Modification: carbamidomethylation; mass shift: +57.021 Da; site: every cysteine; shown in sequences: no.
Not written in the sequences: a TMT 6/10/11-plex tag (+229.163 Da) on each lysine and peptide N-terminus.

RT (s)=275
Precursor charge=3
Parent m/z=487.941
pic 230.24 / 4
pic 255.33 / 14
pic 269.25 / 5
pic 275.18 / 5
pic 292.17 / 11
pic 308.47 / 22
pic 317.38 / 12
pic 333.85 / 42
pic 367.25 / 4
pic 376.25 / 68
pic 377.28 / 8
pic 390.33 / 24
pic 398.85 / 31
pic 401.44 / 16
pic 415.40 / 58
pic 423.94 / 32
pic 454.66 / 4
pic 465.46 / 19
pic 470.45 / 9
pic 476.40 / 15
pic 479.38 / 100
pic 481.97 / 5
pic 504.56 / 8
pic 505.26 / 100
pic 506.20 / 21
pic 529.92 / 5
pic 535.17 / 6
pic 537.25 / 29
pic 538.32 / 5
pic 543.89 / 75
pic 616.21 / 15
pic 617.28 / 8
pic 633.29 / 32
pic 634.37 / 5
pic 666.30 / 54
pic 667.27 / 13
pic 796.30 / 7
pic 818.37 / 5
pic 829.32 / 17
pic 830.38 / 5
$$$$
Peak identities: 376.25 [y1]; 505.26 [y2]; 633.29 [y3]; 317.38 [y3^2]; 796.30 [y4]; 398.85 [y4^2]; 367.25 [b1]; 537.25 [b3]; 269.25 [b3^2]; 666.30 [b4]; 333.85 [b4^2]; 829.32 [b5]; 415.40 [b5^2]; 479.38 [b6^2]; 543.89 [b7^2]; 616.21 [y3-NH3]; 470.45 [b6-H2O^2]; 481.97 [precursor-H2O^3]; 377.28 [y1 M+1]; 506.20 [y2 M+1]; 538.32 [b3 M+1]; 617.28 [y3-NH3 M+1]; 634.37 [y3 M+1]; 667.27 [b4 M+1]; 830.38 [b5 M+1]
Best candidate: HGIEYQEK - confident, 99%
PTMs: only the fixed ones
Monoisotopic mass: 1460.8029 Da
Matched intensity: 79%
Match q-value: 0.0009
From protein: Acyl-CoA 6-desaturase (FADS2, O95864)
Protein positions: 410-417
Organism: Homo sapiens
Measured neutral mass: 1460.801 Da
Order taken from the database: G2-I3

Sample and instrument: Organism(s): Homo sapiens. Recorded for this sample: material: cells (streptavidin-enriched proximity-labeled proteins); genotype: doxycycline-inducible AT1R-APEX overexpression; extract: biotin-streptavidin enrichment; method: TMT multiplexed labeling, Orbitrap. The proteins had been digested by trypsin. The data were collected using CID fragmentation. Fragments were measured at unit resolution, so match them within 0.5 m/z.